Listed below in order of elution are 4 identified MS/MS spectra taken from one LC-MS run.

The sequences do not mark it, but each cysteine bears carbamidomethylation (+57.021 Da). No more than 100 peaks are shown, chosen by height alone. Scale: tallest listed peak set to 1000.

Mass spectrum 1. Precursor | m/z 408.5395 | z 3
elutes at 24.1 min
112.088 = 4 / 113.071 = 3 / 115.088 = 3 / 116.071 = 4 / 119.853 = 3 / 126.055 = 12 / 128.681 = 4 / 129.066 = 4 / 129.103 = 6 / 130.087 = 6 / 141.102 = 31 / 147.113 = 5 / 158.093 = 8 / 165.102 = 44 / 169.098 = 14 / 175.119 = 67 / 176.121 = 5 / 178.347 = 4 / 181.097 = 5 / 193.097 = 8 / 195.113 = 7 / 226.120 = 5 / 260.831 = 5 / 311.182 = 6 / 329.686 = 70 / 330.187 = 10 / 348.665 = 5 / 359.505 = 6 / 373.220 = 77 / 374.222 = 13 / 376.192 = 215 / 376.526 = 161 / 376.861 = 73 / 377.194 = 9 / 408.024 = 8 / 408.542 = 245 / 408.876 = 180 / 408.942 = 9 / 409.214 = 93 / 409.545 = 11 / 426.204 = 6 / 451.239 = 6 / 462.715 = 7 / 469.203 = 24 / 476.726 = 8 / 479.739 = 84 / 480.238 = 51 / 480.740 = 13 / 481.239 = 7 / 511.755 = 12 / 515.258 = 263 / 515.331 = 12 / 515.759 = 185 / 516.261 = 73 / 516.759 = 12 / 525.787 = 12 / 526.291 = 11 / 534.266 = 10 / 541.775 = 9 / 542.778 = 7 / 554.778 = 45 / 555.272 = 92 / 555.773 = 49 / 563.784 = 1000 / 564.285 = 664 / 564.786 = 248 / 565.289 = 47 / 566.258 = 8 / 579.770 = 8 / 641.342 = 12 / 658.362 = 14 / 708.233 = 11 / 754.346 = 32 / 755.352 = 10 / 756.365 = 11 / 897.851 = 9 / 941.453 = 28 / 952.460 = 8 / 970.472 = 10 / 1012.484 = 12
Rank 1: PPAGQDREPTR
Confidence: 0.90
Modified residues: none
Bonds covered: 6 of 10
Fragment annotation: 175.12 y1+ +R, 373.22 y3+ +PT, 658.36 y5+ +RE, 329.69 y5++, 479.74 y8++ +GQD, 515.26 y9++ +A, 563.78 y10++ +P, 376.19 y10+++, 195.11 b2+ +PP, 566.26 b6+, 426.20 b8++ +RE, 158.09 y1-NH3+, 641.34 y5-NH3+, 756.37 y6-NH3+, 941.45 y8-NH3+, 1012.48 y9-NH3+, 554.78 y10-H2O++, 555.27 y10-NH3++, 408.54 precursor+++, 129.07 int(AG), 141.10 int(PA-CO), 169.10 int(PA), 226.12 int(PAG), 469.20 int(PAGQD), 112.09 imm(R-NH3), 176.12 y1+ isotope, 330.19 y5++ isotope, 374.22 y3+ isotope, 376.53 y10+++ isotope, 376.86 y10+++ 2nd isotope, 377.19 y10+++ 3rd isotope, 408.88 precursor+++ isotope, 409.21 precursor+++ 2nd isotope, 409.55 precursor+++ 3rd isotope, 480.24 y8++ isotope, 480.74 y8++ 2nd isotope, 481.24 y8++ 3rd isotope, 515.76 y9++ isotope, 516.26 y9++ 2nd isotope, 516.76 y9++ 3rd isotope, 555.77 y10-NH3++ isotope, 564.29 y10++ isotope, 564.79 y10++ 2nd isotope, 565.29 y10++ 3rd isotope

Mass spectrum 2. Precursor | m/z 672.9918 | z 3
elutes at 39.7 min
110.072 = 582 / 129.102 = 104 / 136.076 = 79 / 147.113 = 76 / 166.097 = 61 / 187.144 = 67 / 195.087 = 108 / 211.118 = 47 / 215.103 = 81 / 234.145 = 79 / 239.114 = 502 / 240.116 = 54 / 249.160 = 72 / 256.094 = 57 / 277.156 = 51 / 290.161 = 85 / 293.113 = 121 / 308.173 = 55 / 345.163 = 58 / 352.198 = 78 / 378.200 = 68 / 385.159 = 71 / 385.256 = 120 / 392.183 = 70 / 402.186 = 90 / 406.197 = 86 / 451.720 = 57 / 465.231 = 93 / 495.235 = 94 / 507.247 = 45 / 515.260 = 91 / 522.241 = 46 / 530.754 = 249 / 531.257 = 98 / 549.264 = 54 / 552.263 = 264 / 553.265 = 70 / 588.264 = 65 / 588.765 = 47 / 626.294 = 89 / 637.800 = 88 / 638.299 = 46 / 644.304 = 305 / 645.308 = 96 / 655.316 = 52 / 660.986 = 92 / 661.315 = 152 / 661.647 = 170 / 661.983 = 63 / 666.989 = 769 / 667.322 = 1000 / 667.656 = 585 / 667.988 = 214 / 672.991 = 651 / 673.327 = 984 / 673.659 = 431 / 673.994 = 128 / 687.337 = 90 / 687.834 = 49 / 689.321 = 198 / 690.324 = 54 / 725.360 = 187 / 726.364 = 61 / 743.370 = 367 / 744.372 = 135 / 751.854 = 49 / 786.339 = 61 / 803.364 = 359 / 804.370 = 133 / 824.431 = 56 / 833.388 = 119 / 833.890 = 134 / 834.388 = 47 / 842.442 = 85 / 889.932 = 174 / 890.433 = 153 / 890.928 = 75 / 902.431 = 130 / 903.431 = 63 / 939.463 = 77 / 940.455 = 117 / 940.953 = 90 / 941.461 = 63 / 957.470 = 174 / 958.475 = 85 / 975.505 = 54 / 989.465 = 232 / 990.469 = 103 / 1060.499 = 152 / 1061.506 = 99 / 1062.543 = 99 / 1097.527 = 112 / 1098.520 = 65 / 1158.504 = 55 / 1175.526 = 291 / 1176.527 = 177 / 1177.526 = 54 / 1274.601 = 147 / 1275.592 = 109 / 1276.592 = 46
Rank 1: HTIYEVVDASVNHSSGSSK
Confidence: 0.99
Modified residues: none
Bonds covered: 17 of 18
Fragment annotation: 147.11 y1+ +K, 234.15 y2+ +S, 378.20 y4+ +GS, 465.23 y5+ +S, 552.26 y6+ +S, 689.32 y7+ +H, 345.16 y7++, 803.36 y8+ +N, 402.19 y8++, 902.43 y9+ +V, 451.72 y9++, 989.47 y10+ +S, 495.24 y10++, 1060.50 y11+ +A, 530.75 y11++, 1175.53 y12+ +D, 588.26 y12++, 1274.60 y13+ +V, 637.80 y13++, 687.34 y14++ +V, 751.85 y15++ +E, 833.39 y16++ +Y, 889.93 y17++ +I, 940.46 y18++ +T, 239.11 b2+ +HT, 352.20 b3+ +I, 515.26 b4+ +Y, 644.30 b5+ +E, 743.37 b6+ +V, 842.44 b7+ +V, 957.47 b8+ +D, 129.10 y1-H2O+, 786.34 y8-NH3+, 522.24 y11-NH3++, 1158.50 y12-NH3+, 626.29 b5-H2O+, 725.36 b6-H2O+, 824.43 b7-H2O+, 939.46 b8-H2O+, 1097.53 b10-H2O+, 549.26 b10-H2O++, 211.12 a2+, 666.99 precursor-H2O+++, 672.99 precursor+++, 215.10 int(VD), 249.16 int(IY-CO), 277.16 int(IY), 293.11 int(YE), 392.18 int(YEV), 406.20 int(IYE), 507.25 int(TIYE), 110.07 imm(H), 136.08 imm(Y), 240.12 b2+ isotope, 531.26 y11++ isotope, 553.27 y6+ isotope, 588.77 y12++ isotope, 638.30 y13++ isotope, 645.31 b5+ isotope, 667.32 precursor-H2O+++ isotope, 667.66 precursor-H2O+++ 2nd isotope, 667.99 precursor-H2O+++ 3rd isotope, 673.33 precursor+++ isotope, 673.66 precursor+++ 2nd isotope, 673.99 precursor+++ 3rd isotope, 687.83 y14++ isotope, 690.32 y7+ isotope, 726.36 b6-H2O+ isotope, 744.37 b6+ isotope, 804.37 y8+ isotope, 833.89 y16++ isotope, 834.39 y16++ 2nd isotope, 890.43 y17++ isotope, 890.93 y17++ 2nd isotope, 903.43 y9+ isotope, 940.95 y18++ isotope, 941.46 y18++ 2nd isotope, 958.48 b8+ isotope, 990.47 y10+ isotope, 1061.51 y11+ isotope, 1176.53 y12+ isotope, 1177.53 y12+ 2nd isotope

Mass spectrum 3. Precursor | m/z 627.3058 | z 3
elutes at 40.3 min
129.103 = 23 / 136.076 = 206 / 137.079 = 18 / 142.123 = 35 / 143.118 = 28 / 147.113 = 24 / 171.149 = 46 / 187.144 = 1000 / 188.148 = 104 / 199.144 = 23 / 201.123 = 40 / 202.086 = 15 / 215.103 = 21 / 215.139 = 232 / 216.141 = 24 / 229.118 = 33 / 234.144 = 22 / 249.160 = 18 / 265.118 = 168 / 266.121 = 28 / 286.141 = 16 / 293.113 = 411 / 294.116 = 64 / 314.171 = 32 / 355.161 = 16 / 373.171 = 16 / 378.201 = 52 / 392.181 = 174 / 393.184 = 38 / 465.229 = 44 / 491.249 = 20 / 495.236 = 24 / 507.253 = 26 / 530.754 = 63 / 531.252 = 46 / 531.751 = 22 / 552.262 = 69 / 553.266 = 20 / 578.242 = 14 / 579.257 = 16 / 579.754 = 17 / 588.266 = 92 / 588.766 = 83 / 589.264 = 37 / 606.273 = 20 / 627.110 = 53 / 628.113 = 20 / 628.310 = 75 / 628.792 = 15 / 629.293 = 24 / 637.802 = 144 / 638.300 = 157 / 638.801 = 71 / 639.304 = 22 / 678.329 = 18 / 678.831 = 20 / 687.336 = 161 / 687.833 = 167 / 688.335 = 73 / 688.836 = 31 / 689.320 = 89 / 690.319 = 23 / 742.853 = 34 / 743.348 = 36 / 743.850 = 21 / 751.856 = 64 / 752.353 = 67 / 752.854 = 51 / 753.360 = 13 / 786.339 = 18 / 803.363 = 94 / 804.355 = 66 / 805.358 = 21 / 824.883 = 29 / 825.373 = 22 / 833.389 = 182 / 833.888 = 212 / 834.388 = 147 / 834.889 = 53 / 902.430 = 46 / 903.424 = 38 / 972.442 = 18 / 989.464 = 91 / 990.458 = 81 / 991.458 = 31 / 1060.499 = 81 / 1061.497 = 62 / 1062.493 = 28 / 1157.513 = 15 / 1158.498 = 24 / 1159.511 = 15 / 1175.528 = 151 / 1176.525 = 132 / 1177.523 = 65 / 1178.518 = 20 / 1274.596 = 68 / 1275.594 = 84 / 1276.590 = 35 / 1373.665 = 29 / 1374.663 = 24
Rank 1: TIYEVVDASVNHSSGSSK
Confidence: 0.99
Modified residues: none
Bonds covered: 15 of 17
Fragment annotation: 147.11 y1+ +K, 234.14 y2+ +S, 465.23 y5+ +SGS, 552.26 y6+ +S, 689.32 y7+ +H, 803.36 y8+ +N, 902.43 y9+ +V, 989.46 y10+ +S, 495.24 y10++, 1060.50 y11+ +A, 530.75 y11++, 1175.53 y12+ +D, 588.27 y12++, 1274.60 y13+ +V, 637.80 y13++, 1373.67 y14+ +V, 687.34 y14++, 833.39 y16++ +YE, 215.14 b2+ +TI, 378.20 b3+ +Y, 751.86 b14++, 129.10 y1-H2O+, 786.34 y8-NH3+, 972.44 y10-NH3+, 1157.51 y12-H2O+, 1158.50 y12-NH3+, 579.26 y12-H2O++, 579.75 y12-NH3++, 629.29 y13-NH3++, 678.33 y14-H2O++, 742.85 b14-H2O++, 743.35 b14-NH3++, 187.14 a2+, 171.15 int(VV-CO), 199.14 int(VV), 201.12 int(EV-CO), 215.10 int(VD), 229.12 int(EV), 265.12 int(YE-CO), 286.14 int(VDA), 293.11 int(YE), 314.17 int(VVD), 373.17 int(VDAS), 392.18 int(YEV), 491.25 int(YEVV), 136.08 imm(Y), 137.08 imm(Y) isotope, 188.15 a2+ isotope, 216.14 b2+ isotope, 266.12 int(YE-CO) isotope, 294.12 int(YE) isotope, 393.18 int(YEV) isotope, 531.25 y11++ isotope, 531.75 y11++ 2nd isotope, 553.27 y6+ isotope, 588.77 y12++ isotope, 589.26 y12++ 2nd isotope, 638.30 y13++ isotope, 638.80 y13++ 2nd isotope, 639.30 y13++ 3rd isotope, 678.83 y14-H2O++ isotope, 687.83 y14++ isotope, 688.34 y14++ 2nd isotope, 688.84 y14++ 3rd isotope, 690.32 y7+ isotope, 743.85 b14-NH3++ isotope, 752.35 b14++ isotope, 752.85 b14++ 2nd isotope, 753.36 b14++ 3rd isotope, 833.89 y16++ isotope, 834.39 y16++ 2nd isotope, 834.89 y16++ 3rd isotope, 1061.50 y11+ isotope, 1062.49 y11+ 2nd isotope, 1159.51 y12-NH3+ isotope, 1176.53 y12+ isotope, 1177.52 y12+ 2nd isotope, 1178.52 y12+ 3rd isotope, 1275.59 y13+ isotope, 1276.59 y13+ 2nd isotope, 1374.66 y14+ isotope

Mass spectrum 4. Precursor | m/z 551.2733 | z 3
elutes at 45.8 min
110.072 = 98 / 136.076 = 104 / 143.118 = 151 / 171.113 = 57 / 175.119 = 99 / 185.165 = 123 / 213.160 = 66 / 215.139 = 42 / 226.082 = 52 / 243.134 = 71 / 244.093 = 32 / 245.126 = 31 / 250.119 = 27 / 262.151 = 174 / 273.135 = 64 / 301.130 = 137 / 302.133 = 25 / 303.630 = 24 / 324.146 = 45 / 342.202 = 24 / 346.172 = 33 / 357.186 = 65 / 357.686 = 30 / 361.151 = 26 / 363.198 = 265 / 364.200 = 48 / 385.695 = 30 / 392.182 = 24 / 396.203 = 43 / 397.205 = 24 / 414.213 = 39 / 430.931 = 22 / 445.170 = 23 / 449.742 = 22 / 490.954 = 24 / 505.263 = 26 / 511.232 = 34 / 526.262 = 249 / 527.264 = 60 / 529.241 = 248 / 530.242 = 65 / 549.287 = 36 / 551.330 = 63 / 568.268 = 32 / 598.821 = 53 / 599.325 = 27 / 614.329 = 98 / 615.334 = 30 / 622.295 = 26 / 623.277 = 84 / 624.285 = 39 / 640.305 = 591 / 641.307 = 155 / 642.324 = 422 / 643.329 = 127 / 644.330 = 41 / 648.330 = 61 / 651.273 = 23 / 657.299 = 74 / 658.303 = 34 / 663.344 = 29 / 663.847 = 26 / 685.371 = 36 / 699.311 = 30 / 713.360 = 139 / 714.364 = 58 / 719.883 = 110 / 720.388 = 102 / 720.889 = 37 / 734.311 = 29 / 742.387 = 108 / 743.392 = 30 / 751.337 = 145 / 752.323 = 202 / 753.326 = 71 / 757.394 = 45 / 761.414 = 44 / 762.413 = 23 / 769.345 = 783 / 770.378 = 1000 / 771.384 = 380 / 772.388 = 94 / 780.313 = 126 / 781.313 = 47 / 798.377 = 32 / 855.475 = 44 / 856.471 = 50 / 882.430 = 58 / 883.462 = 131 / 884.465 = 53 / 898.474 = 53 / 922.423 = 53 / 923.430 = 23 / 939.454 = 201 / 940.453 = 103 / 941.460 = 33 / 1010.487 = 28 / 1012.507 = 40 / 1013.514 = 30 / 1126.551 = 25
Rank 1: HYLDLAGIENYTSR
Confidence: 0.99
Modified residues: none
Bonds covered: 12 of 13
Fragment annotation: 175.12 y1+ +R, 262.15 y2+ +S, 363.20 y3+ +T, 526.26 y4+ +Y, 640.31 y5+ +N, 769.35 y6+ +E, 882.43 y7+ +I, 939.45 y8+ +G, 1010.49 y9+ +A, 301.13 b2+ +HY, 414.21 b3+ +L, 529.24 b4+ +D, 642.32 b5+ +L, 713.36 b6+ +A, 357.19 b6++, 770.38 b7+ +G, 385.70 b7++, 883.46 b8+ +I, 1012.51 b9+ +E, 1126.55 b10+ +N, 245.13 y2-NH3+, 346.17 y3-NH3+, 622.30 y5-H2O+, 623.28 y5-NH3+, 751.34 y6-H2O+, 752.32 y6-NH3+, 922.42 y8-NH3+, 396.20 b3-H2O+, 511.23 b4-H2O+, 273.14 a2+, 614.33 a5+, 742.39 a7+, 855.48 a8+, 143.12 int(GI-CO), 171.11 int(GI), 215.14 int(IE-CO), 226.08 int(EN-H2O), 243.13 int(IE), 244.09 int(EN), 342.20 int(LDL), 392.18 int(YLD), 505.26 int(YLDL), 110.07 imm(H), 136.08 imm(Y), 302.13 b2+ isotope, 357.69 b6++ isotope, 364.20 y3+ isotope, 397.21 b3-H2O+ isotope, 527.26 y4+ isotope, 530.24 b4+ isotope, 615.33 a5+ isotope, 624.29 y5-NH3+ isotope, 641.31 y5+ isotope, 643.33 b5+ isotope, 644.33 b5+ 2nd isotope, 714.36 b6+ isotope, 743.39 a7+ isotope, 753.33 y6-NH3+ isotope, 771.38 b7+ isotope, 772.39 b7+ 2nd isotope, 884.47 b8+ isotope, 923.43 y8-NH3+ isotope, 940.45 y8+ isotope, 941.46 y8+ 2nd isotope, 1013.51 b9+ isotope

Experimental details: The material is from Homo sapiens. The technique used to fragment the peptides was HCD.